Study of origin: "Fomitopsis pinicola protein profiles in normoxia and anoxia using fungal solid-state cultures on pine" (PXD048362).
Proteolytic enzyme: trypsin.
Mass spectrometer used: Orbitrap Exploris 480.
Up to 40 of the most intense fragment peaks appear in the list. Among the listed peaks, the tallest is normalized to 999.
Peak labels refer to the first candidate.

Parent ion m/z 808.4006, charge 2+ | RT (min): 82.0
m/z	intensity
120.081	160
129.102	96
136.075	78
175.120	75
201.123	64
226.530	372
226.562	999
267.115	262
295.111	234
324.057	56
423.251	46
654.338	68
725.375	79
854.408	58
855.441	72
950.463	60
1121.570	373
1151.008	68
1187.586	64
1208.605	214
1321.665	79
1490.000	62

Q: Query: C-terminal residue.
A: Arginine, R.

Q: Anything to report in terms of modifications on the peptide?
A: No, there is none to report.

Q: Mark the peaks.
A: 175.120 (y_1 +R), 654.338 (y_5), 725.375 (y_6 +A), 854.408 (y_7 +E), 1121.570 (y_10 +PAV), 1208.605 (y_11 +S), 1321.665 (y_12 +I), 295.111 (b_2 +MY), 267.115 (a_2), 201.123 (int. IS), 120.081 (immonium F), 136.075 (immonium Y)

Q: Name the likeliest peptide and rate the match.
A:
1. MYISPAVEAFGFQR	99%